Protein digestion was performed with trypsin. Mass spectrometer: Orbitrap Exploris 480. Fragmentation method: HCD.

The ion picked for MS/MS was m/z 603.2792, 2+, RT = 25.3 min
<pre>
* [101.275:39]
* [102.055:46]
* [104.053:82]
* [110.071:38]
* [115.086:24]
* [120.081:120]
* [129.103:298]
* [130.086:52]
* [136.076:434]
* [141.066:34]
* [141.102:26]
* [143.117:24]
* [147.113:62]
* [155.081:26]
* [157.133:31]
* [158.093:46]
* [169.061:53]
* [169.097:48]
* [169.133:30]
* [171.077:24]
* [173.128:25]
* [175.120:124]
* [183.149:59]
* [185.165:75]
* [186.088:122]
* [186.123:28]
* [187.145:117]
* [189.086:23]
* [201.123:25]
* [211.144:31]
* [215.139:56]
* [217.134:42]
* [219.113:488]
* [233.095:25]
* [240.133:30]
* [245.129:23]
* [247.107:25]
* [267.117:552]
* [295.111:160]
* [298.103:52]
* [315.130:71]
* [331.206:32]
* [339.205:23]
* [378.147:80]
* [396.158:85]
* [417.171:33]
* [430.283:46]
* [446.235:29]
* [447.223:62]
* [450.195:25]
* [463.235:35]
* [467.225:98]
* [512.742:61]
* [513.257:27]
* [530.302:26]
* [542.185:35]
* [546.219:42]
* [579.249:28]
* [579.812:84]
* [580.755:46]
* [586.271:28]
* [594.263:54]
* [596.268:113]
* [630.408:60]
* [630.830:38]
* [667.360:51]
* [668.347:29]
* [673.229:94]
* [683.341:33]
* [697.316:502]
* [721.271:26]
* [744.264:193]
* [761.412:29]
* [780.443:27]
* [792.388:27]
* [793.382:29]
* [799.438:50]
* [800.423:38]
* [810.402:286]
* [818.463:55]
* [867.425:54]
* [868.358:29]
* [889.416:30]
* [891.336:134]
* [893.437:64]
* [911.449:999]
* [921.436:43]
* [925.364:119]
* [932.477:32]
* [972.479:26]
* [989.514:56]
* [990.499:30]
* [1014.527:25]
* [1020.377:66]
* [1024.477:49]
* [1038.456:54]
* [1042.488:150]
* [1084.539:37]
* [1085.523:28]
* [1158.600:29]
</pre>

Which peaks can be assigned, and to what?
y1 175.12, y3 467.23, y4 596.27, y5 697.32, y6 810.40, y7 911.45, y8 1042.49, b2 295.11, b3 396.16, y1-NH3 158.09, y3-NH3 450.20, y6-H2O 792.39, y7-H2O 893.44, y7-H2O++ 447.22, y8-H2O 1024.48, y8-H2O++ 512.74, b3-H2O 378.15, a2 267.12, internal TL-CO 187.15, internal TL 215.14, internal MT 233.10, Imm-E 102.06, Imm-M 104.05, Imm-Y 136.08

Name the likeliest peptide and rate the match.
1. YMTLTEYER 0.99
Probably mixed in: NAEEYVVSSGITPSGHIHIGNAR, charge 4, m/z 602.81; its peaks: b2 186.09, b3 315.13, y5 530.30, y6 667.36, y7 780.44